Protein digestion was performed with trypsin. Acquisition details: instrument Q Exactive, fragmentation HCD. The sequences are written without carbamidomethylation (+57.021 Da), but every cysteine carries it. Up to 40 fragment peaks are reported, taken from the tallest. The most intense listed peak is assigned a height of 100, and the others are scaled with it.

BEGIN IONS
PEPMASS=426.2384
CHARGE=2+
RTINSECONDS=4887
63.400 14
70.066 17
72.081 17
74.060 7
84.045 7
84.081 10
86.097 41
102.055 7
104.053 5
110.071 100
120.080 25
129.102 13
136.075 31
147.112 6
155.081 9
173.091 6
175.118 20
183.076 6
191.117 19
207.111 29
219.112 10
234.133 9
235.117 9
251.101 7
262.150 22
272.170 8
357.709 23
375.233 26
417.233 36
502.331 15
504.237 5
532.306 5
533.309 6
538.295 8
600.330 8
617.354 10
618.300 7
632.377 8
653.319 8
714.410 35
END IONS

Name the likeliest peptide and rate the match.
HPDLTIR
Est. probability: 0.98
Other contenders: none

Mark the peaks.
imm H: 110.071
imm L/I: 86.097
prec-H2O²⁺: 417.233
y6: 714.410
y6²⁺: 357.709
y1: 175.118
imm P: 70.066
y4: 502.331
y5: 617.354
b2: 235.117
y5-NH3: 600.330
imm T: 74.060

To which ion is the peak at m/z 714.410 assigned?
The signal at m/z 714.410 corresponds to y6, namely the last 6 residues (PDLTIR), charge 1+.

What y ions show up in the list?
y1, y4, y5 and y6.